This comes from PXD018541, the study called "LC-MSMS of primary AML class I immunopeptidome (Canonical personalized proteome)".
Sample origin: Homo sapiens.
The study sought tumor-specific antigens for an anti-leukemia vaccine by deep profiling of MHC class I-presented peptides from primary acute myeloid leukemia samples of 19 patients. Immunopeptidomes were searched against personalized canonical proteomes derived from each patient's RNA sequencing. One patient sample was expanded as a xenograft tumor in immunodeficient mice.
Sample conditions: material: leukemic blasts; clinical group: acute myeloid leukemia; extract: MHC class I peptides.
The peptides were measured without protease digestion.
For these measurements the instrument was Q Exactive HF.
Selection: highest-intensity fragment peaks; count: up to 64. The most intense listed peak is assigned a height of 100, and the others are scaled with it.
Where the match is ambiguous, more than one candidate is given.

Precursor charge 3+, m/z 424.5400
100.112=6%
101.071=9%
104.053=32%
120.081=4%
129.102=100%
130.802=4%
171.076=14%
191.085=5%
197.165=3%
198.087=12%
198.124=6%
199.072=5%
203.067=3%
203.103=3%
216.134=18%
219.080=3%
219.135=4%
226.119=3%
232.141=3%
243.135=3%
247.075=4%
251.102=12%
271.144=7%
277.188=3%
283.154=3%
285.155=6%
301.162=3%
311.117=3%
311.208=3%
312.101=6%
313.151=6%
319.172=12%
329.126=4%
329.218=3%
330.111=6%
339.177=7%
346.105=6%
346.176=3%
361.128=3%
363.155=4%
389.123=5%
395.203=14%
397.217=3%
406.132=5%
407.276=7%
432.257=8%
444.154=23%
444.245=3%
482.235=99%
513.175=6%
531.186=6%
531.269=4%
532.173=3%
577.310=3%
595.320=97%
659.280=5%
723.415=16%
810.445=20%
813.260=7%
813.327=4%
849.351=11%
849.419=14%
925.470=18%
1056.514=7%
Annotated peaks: y3 at 395.203 | y4 at 482.235 | y5 at 595.320 | y6 at 723.415 | y7 at 810.445 | y8 at 925.470 | y9 at 1056.514 | y5-H2O at 577.310 | y7-NH3++ at 397.217 | b2-H2O at 198.087 | b2-NH3 at 199.072 | b3-H2O at 329.126 | b3-NH3 at 330.111 | b4-H2O at 444.154 | b5-H2O at 531.186 | b5-NH3 at 532.173 | b6-H2O at 659.280 | a1 at 101.071 | SM-CO internal at 191.085 | SK-H2O internal at 198.124 | DS internal at 203.067 | SK internal at 216.134 | SM internal at 219.080 | MD internal at 247.075 | SGR internal at 301.162 | SKL-H2O internal at 311.208 | SKL internal at 329.218 | DSKL internal at 444.245 | imm M at 104.053
Putative peptide: QSMDSKLSGRY, probability 0.99
Molecular formula: C52H86N16O19S | Precursor mass error: +0.5 ppm | Cleavages seen: 7 of 10 | Protein match: Small acidic protein (SMAP, O00193) | Species: Homo sapiens | Stretches of unproven order: Q1-S2, G9-Y11